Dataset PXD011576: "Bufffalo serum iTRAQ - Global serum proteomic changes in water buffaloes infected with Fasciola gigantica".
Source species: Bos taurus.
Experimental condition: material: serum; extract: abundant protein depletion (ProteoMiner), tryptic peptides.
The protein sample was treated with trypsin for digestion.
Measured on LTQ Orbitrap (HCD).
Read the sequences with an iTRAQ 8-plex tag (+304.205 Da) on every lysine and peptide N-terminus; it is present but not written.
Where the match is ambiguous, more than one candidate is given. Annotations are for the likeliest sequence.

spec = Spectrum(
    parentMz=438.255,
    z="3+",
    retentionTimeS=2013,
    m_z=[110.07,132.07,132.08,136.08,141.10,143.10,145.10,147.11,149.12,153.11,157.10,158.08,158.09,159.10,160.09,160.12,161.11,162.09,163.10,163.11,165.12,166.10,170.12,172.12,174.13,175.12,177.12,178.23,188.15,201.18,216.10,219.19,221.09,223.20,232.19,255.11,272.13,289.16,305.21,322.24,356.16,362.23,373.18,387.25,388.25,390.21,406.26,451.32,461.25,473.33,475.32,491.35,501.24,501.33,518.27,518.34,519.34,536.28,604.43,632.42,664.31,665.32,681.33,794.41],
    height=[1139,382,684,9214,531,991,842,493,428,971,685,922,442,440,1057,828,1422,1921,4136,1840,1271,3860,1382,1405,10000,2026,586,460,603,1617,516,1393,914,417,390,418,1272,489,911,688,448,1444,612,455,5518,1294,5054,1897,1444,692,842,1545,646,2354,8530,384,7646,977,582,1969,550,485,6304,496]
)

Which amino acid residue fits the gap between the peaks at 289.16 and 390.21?
Observed difference: 101.05. Matching residue: threonine (T). Residue mass: 101.05.

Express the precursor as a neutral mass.
(m/z − 1.00728) × 3 = 1311.743 Da.

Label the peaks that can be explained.
175.12: y(1), 289.16: y(2), 390.21: y(3), 461.25: y(4), 518.27: y(5), 681.33: y(6), 794.41: y(7), 406.26: b(1), 519.34: b(2), 632.42: b(3), 158.09: y(1)-NH3, 272.13: y(2)-NH3, 373.18: y(3)-NH3, 501.24: y(5)-NH3, 501.33: b(2)-H2O, 491.35: a(2), 604.43: a(3), 216.10: int. TN, 221.09: int. YG, 136.08: imm(Y)

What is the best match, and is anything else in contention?
* TLIYGATNR	high, 99%

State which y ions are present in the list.
y1, y2, y3, y4, y5, y6 and y7.

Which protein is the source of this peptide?
Ig lamda chain variable region (A0A6B9SF49), residues 50 to 58.

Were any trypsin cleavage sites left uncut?
No, none.